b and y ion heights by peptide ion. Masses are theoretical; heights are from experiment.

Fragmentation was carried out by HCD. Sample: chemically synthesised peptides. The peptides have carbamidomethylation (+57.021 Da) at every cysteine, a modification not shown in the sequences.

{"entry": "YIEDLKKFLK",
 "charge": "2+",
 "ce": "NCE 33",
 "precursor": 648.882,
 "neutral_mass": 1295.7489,
 "mz": [1020.609,277.155,535.360,891.566,147.113,567.350,510.808,776.539,663.455,407.265,521.224,260.197,1037.567,1150.651,1133.693,388.773,762.403,446.287,406.197,634.308,890.498,575.829],
 "RelativeIntensity": [1.000,0.513,0.362,0.348,0.342,0.329,0.293,0.242,0.241,0.216,0.186,0.181,0.096,0.094,0.088,0.079,0.070,0.061,0.059,0.051,0.050,0.016],
 "ann": ["y(8)","b(2)","y(4)","y(7)","y(1)","y(9)++","y(8)++","y(6)","y(5)","y(3)","b(4)","y(2)","b(8)","b(9)","y(9)","y(6)++","b(6)","y(7)++","b(3)","b(5)","b(7)","b(9)++"]}

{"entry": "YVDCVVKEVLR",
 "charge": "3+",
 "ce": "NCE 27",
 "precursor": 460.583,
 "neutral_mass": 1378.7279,
 "mz": [559.305,608.840,501.792,644.409,743.477,516.314,263.139,387.271,842.546,175.119,421.777,322.708,288.203,372.242,378.166,538.197,637.265,1002.576,1117.603,736.333,497.239,993.471],
 "RelativeIntensity": [1.000,0.509,0.176,0.087,0.079,0.074,0.068,0.031,0.031,0.030,0.026,0.022,0.017,0.013,0.007,0.006,0.005,0.004,0.002,0.001,0.001,0.001],
 "ann": ["y(9)++","y(10)++","y(8)++","y(5)","y(6)","y(4)","b(2)","y(3)","y(7)","y(1)","y(7)++","y(5)++","y(2)","y(6)++","b(3)","b(4)","b(5)","y(8)","y(9)","b(6)","b(8)++","b(8)"]}

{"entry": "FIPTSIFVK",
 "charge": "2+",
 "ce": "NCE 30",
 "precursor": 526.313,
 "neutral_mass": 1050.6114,
 "mz": [396.237,791.466,694.413,593.366,261.160,546.292,393.250,147.113,246.181,506.334],
 "RelativeIntensity": [1.000,0.912,0.177,0.149,0.139,0.089,0.068,0.044,0.022,0.017],
 "ann": ["y(7)++","y(7)","y(6)","y(5)","b(2)","b(5)","y(3)","y(1)","y(2)","y(4)"]}

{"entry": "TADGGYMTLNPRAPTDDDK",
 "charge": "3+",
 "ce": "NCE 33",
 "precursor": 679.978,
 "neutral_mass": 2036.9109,
 "mz": [173.092,1014.485,737.354,933.420,262.140,671.833,147.113,875.907,288.119,1128.528,818.885,847.396,377.167,621.310,1241.612,492.194,690.294,507.746,1473.700,564.768],
 "RelativeIntensity": [1.000,0.723,0.695,0.675,0.641,0.638,0.499,0.471,0.345,0.289,0.278,0.218,0.213,0.180,0.159,0.142,0.125,0.101,0.095,0.082],
 "ann": ["b(2)","y(9)","y(13)++","y(17)++","y(2)","y(12)++","y(1)","y(16)++","b(3)","y(10)","y(14)++","y(15)++","y(3)","y(11)++","y(11)","y(4)","y(6)","y(9)++","y(13)","y(10)++"]}

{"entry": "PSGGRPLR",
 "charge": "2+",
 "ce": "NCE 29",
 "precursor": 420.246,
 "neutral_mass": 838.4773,
 "mz": [175.119,665.373,385.256,742.432,455.236,371.720,185.092,328.204,655.400],
 "RelativeIntensity": [1.000,0.436,0.409,0.329,0.235,0.235,0.224,0.218,0.064],
 "ann": ["y(1)","b(7)","y(3)","y(7)","b(5)","y(7)++","b(2)","y(6)++","y(6)"]}

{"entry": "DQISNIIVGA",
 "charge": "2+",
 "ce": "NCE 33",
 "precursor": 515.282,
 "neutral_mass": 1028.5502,
 "mz": [671.336,147.076,246.145,244.093,357.177,558.252,784.420,444.209,883.488,359.229],
 "RelativeIntensity": [1.000,0.922,0.483,0.410,0.236,0.181,0.144,0.037,0.033,0.026],
 "ann": ["b(6)","y(2)","y(3)","b(2)","b(3)","b(5)","b(7)","b(4)","b(8)","y(4)"]}

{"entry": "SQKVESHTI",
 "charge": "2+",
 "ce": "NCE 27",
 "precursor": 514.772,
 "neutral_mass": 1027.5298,
 "mz": [449.225,813.446,216.098,685.352,407.227,398.701,233.150,796.395,586.283,443.261,457.241,344.193,572.304,370.208,471.256,659.336,132.102],
 "RelativeIntensity": [1.000,0.935,0.886,0.680,0.499,0.437,0.424,0.388,0.350,0.260,0.210,0.138,0.137,0.114,0.073,0.029,0.012],
 "ann": ["b(8)++","y(7)","b(2)","y(6)","y(7)++","b(7)++","y(2)","b(7)","y(5)","b(4)","y(4)","b(3)","b(5)","y(3)","y(8)++","b(6)","y(1)"]}

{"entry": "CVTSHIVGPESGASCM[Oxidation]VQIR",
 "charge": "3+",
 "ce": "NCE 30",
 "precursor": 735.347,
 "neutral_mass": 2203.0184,
 "mz": [909.428,797.397,698.329,822.396,854.419,455.218,662.365,416.262,515.330,175.119,585.245,1037.487,1124.519,1080.514,288.203,704.321,540.761,612.788,411.702,260.106,675.811,980.465,1167.546,427.713,1295.605,584.277,562.763,972.967,1407.635,519.247,1224.568,349.668],
 "RelativeIntensity": [1.000,0.919,0.711,0.663,0.662,0.455,0.438,0.430,0.390,0.376,0.362,0.352,0.351,0.274,0.264,0.261,0.258,0.221,0.218,0.215,0.210,0.205,0.152,0.150,0.143,0.087,0.086,0.083,0.073,0.070,0.050,0.043],
 "ann": ["y(7)","b(7)","b(6)","y(6)","b(8)","y(7)++","y(5)","y(3)","y(4)","y(1)","b(5)","y(9)","y(10)","b(10)","y(2)","y(13)++","b(10)++","b(12)++","y(6)++","b(2)","y(12)++","y(8)","b(11)","b(8)++","b(13)","b(11)++","y(10)++","y(18)++","y(13)","y(9)++","b(12)","b(6)++"]}

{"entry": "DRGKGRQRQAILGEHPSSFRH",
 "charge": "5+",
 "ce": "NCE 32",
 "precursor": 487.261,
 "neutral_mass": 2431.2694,
 "mz": [522.625,568.312,365.685,633.310,156.077,546.278,783.435,730.363,479.611,718.913,459.246,583.789,318.850,317.159,434.215,335.691,477.771,527.247,385.215,312.178,244.126,361.536],
 "RelativeIntensity": [1.000,0.702,0.630,0.365,0.346,0.260,0.208,0.193,0.079,0.053,0.044,0.028,0.027,0.021,0.020,0.019,0.016,0.016,0.013,0.011,0.011,0.010],
 "ann": ["b(14)+++","b(15)+++","y(6)++","y(5)","y(1)","y(4)","b(14)++","y(6)","b(13)+++","b(13)++","y(3)","y(10)++","b(8)+++","y(5)++","y(7)++","b(6)++","b(8)++","y(9)++","b(10)+++","y(2)","y(6)+++","b(9)+++"]}

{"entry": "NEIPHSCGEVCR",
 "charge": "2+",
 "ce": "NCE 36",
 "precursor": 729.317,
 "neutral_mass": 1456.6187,
 "mz": [1101.456,244.093,867.345,502.705,551.232,780.313,1004.404,357.177,620.282,434.218,175.119],
 "RelativeIntensity": [1.000,0.647,0.549,0.293,0.239,0.173,0.145,0.115,0.066,0.063,0.063],
 "ann": ["y(9)","b(2)","y(7)","y(8)++","y(9)++","y(6)","y(8)","b(3)","y(5)","y(3)","y(1)"]}

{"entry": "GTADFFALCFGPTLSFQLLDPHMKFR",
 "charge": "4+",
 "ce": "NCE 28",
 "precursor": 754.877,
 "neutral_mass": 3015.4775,
 "mz": [944.001,815.435,915.490,816.440,408.221,1017.535,759.898,716.382,610.663,930.461,1097.550,492.209,159.076,710.314,175.119,642.848,866.964,823.398,1043.546,578.818,718.382,732.036,522.276,1156.630,842.433,359.694,450.282,465.734,639.277,322.187,581.323,629.670],
 "RelativeIntensity": [1.000,0.965,0.839,0.744,0.639,0.590,0.523,0.315,0.295,0.291,0.289,0.187,0.168,0.165,0.161,0.159,0.158,0.155,0.155,0.154,0.132,0.124,0.111,0.109,0.089,0.088,0.087,0.084,0.077,0.071,0.063,0.060],
 "ann": ["y(16)++","y(6)","y(15)++","y(13)++","y(6)++","y(17)++","y(12)++","y(11)++","y(15)+++","y(7)","y(18)++","b(5)","b(2)","b(7)","y(1)","y(10)++","y(14)++","b(8)","y(8)","y(9)++","y(5)","y(18)+++","y(8)++","y(9)","y(21)+++","y(5)++","y(3)","y(7)++","b(6)","y(2)","y(4)","y(16)+++"]}

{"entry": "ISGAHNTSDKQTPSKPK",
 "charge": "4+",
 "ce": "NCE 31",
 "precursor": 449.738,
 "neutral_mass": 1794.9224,
 "mz": [561.620,532.609,244.166,657.393,489.923,278.676,201.123,665.852,785.452,457.277,513.602,734.381,147.113,608.830,459.293,550.613,372.261,558.306],
 "RelativeIntensity": [1.000,0.221,0.210,0.207,0.081,0.071,0.069,0.065,0.063,0.061,0.041,0.039,0.038,0.034,0.032,0.031,0.021,0.020],
 "ann": ["y(16)+++","y(15)+++","y(2)","y(6)","y(13)+++","y(5)++","b(2)","y(12)++","y(7)","y(8)++","y(14)+++","y(13)++","y(1)","y(11)++","y(4)","b(16)+++","y(3)","y(10)++"]}

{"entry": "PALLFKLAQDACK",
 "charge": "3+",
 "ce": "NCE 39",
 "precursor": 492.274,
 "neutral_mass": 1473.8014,
 "mz": [169.097,692.303,282.181,805.387,307.143,147.113,378.181,493.208,933.482,621.266,395.265,467.245,540.779,1080.551,689.382,597.321,542.334,1193.635,653.863],
 "RelativeIntensity": [1.000,0.757,0.707,0.635,0.621,0.430,0.385,0.333,0.293,0.202,0.193,0.174,0.147,0.135,0.064,0.060,0.051,0.038,0.036],
 "ann": ["b(2)","y(6)","b(3)","y(7)","y(2)","y(1)","y(3)","y(4)","y(8)","y(5)","b(4)","y(8)++","y(9)++","y(9)","y(12)++","y(10)++","b(5)","y(10)","y(11)++"]}